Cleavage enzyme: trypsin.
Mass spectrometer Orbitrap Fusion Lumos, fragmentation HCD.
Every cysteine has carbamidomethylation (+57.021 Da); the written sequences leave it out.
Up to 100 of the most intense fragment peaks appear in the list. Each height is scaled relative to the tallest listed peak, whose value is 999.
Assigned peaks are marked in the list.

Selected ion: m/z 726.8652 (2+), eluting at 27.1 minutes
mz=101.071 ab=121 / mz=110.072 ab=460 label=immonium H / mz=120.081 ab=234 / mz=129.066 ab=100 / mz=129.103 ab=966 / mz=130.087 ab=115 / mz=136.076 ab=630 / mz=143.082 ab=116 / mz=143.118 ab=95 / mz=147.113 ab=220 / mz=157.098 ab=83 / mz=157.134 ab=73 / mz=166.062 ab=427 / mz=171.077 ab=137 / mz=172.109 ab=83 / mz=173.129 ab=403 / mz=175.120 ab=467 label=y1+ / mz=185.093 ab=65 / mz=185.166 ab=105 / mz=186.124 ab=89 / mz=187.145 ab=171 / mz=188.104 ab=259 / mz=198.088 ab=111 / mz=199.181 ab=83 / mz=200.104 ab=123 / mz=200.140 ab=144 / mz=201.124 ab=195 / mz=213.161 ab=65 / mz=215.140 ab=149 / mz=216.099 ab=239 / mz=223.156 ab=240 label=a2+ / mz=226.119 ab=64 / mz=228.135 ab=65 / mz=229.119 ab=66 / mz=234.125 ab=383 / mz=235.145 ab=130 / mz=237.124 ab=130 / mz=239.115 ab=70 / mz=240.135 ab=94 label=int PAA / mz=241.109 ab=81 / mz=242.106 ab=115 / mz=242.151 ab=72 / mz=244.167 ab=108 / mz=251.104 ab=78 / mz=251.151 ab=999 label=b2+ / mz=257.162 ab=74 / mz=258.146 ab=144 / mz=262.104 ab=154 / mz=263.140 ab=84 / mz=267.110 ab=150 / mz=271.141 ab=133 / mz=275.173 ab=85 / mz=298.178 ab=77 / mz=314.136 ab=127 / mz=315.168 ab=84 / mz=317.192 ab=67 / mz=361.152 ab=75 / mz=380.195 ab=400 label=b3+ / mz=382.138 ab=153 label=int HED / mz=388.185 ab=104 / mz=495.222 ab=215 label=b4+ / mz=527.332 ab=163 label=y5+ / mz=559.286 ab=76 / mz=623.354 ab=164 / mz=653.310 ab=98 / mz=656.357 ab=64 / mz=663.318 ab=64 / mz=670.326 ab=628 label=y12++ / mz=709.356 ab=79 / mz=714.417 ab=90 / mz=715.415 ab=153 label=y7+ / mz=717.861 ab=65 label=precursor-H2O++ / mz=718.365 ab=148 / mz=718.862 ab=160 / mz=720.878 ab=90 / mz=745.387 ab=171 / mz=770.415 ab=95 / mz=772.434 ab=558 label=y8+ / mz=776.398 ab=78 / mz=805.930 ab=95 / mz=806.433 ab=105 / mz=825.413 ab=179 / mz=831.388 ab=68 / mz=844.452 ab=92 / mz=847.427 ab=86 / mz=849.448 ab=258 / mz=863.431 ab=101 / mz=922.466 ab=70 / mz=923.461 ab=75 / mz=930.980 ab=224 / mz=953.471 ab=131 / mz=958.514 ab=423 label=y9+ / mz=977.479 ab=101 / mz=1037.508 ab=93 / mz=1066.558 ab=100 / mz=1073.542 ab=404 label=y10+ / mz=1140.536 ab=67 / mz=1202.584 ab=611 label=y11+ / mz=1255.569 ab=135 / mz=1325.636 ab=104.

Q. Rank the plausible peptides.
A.
1. IHEDWGSTPAAIR, confident, 99%

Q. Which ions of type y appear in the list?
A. y1, y5, y7, y8, y9, y10, y11 and y12.

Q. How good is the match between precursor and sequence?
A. The expected m/z is 726.8651, making the error +0.1 ppm.